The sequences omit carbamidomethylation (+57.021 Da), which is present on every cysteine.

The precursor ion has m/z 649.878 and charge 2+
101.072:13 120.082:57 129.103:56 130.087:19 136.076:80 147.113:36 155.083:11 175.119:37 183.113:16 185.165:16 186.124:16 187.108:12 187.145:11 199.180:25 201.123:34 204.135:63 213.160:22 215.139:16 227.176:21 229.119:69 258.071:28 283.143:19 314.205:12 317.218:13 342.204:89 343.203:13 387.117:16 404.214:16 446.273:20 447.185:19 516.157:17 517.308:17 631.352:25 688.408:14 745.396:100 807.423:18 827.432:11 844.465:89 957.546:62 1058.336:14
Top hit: LDILVNNAGITR
Confidence in the match: 50%
Close rivals: IDILVNNAGITR - 50%
Interpreted peaks, assuming the first: y7+ 745.396; y8+ 844.465; b3+ 342.204; b2+ 229.119; y9+ 957.546; y1+ 175.119; a2+ 201.123; y6+ 631.352; int(IL-CO) 199.180; int(LV) 213.160; int(IL) 227.176; y4+ 446.273; y5+ 517.308; int(LV-CO) 185.165; int(IT) 215.139; int(AGIT) 343.203; a3+ 314.205; y8-NH3+ 827.432; int(IT-CO) 187.145

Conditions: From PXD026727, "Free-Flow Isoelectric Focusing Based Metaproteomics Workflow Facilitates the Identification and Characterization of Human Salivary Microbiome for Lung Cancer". Protease: trypsin. Mass spectrometer: Q Exactive Plus. Fragmentation method: HCD.